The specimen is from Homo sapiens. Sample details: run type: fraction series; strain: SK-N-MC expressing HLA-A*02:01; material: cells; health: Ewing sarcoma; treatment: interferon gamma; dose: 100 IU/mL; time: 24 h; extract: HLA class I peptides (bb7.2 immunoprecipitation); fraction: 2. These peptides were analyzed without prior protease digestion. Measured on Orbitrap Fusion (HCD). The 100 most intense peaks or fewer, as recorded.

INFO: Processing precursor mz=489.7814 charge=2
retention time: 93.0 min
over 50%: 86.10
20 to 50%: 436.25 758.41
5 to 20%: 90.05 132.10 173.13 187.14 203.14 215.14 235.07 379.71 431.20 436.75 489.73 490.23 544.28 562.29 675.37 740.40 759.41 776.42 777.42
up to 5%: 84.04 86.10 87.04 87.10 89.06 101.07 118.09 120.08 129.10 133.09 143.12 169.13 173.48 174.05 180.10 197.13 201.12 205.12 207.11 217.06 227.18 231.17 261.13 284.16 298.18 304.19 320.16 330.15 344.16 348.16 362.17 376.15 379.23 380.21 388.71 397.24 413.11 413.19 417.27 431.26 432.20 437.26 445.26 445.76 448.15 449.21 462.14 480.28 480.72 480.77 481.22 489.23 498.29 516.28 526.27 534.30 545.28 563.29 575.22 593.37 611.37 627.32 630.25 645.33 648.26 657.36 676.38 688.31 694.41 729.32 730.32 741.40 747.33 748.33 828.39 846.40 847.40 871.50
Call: TLM[Oxidation]SILTIA
Conf.: 0.99
Also possible: n/a
Modifications: oxidation on M3 | Chemical formula: C43H79N9O14S | Intensity explained: 63% | Neutral mass: 977.548 Da
Fragment ions: 90.05 = y1 | 203.14 = y2 | 304.19 = y3 | 417.27 = y4 | 215.14 = b2 | 362.17 = b3 | 449.21 = b4 | 562.29 = b5 | 675.37 = b6 | 776.42 = b7 | 197.13 = b2-H2O | 298.18 = b3-CH4SO | 344.16 = b3-H2O | 431.20 = b4-H2O | 498.29 = b5-CH4SO | 544.28 = b5-H2O | 611.37 = b6-CH4SO | 657.36 = b6-H2O | 758.41 = b7-H2O | 871.50 = b8-H2O | 187.14 = a2 | 534.30 = a5 | 480.77 = precursor-H2O(2+) | 173.13 = int SI-CO | 201.12 = int SI | 217.06 = int M[Oxidation]S-H2O | 227.18 = int IL | 235.07 = int M[Oxidation]S | 261.13 = int LM[Oxidation] | 330.15 = int LM[Oxidation]S-H2O | 348.16 = int LM[Oxidation]S | 86.10 = imm(L/I) | 87.10 = imm(L/I) iso1 | 432.20 = b4-H2O iso1 | 545.28 = b5-H2O iso1 | 563.29 = b5 iso1 | 676.38 = b6 iso1 | 759.41 = b7-H2O iso1 | 777.42 = b7 iso1